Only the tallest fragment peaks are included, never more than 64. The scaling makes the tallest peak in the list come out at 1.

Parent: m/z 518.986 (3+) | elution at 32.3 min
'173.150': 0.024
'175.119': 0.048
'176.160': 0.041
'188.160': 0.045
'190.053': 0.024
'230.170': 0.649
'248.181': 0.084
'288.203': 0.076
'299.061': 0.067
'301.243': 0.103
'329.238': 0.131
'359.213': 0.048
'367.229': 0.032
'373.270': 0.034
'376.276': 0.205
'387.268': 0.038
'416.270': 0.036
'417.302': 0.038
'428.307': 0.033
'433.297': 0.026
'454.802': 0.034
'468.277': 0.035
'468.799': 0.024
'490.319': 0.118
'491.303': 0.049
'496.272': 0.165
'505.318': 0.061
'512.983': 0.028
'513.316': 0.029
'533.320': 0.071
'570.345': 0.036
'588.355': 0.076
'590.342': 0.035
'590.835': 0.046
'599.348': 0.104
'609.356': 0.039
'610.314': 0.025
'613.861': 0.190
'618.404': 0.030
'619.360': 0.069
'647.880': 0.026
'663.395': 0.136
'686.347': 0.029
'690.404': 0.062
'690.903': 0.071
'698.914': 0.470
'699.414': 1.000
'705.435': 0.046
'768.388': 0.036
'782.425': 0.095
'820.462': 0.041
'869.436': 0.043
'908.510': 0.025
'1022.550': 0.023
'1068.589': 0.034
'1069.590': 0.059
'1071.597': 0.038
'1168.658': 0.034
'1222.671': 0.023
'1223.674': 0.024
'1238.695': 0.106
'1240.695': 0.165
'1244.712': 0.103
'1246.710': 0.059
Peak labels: cleaved tag 230.17, a1 301.24, b1 329.24, y1 376.28, b3++ 387.27, b2 416.27, b4++ 468.80, y2 490.32, precursor-H2O+++ 512.98, precursor-NH3+++ 513.32, b5++ 533.32, y5++ 570.35, b6++ 590.34, y6++ 613.86, y3 619.36, y4 782.43
Peptide call: [TMT6plex]-VSK[TMT6plex]YENK[TMT6plex] (very high)
Elemental formula: C62[13C]12H122N13[15N]3O19 | Share of listed intensity explained: 32% | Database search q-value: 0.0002

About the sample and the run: The specimen is from Drosophila melanogaster. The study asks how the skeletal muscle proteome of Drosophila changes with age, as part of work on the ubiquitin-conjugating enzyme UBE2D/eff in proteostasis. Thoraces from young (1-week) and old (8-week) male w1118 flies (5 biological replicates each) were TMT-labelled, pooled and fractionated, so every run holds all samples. Sample conditions: run type: fraction series; strain: w1118; material: thorax (skeletal muscle), male; mixed conditions: age 1 week and 8 weeks; fraction: 1. Proteins were proteolysed with trypsin. Fragmentation was carried out by HCD, with Orbitrap Fusion as the instrument.